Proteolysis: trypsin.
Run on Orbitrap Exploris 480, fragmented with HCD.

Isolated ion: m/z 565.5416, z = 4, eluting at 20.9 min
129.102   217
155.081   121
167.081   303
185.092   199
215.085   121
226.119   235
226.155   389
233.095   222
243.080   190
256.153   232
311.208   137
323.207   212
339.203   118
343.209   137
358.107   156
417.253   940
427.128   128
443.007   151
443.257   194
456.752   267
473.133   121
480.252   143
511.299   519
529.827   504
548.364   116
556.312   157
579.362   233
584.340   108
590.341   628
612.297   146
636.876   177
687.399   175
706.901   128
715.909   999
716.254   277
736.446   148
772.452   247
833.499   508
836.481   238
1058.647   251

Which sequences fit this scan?
EMDDPGAIGTDVPKPPKPAPAR
P(correct): 0.99

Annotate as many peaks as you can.
- y14 2+, 715.909
- y8 2+, 417.253
- y18 3+, 590.341
- y5, 511.299
- y8, 833.499
- y10 2+, 529.827
- int(PK), 226.155
- b7, 716.254
- y10, 1058.647
- y15 2+, 772.452
- y17 2+, 836.481
- int(PGA), 226.119
- y11 2+, 579.362
- y5 2+, 256.153
- a2, 233.095
- int(PKP), 323.207
- b2-H2O, 243.080
- y12 2+, 636.876
- y13 2+, 687.399
- b3-H2O, 358.107
- y7, 736.446
- y3, 343.209
- y14-H2O 2+, 706.901
- b4-H2O, 473.133
- int(PG), 155.081
- int(PGAI), 339.203

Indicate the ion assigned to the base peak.
The peak at m/z 715.909 is the ion y14 2+, which here means the last 14 residues (GTDVPKPPKPAPAR), charge 2+.

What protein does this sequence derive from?
Uncharacterized protein (Amuc_1910, B2UNK8), residues 397 to 418.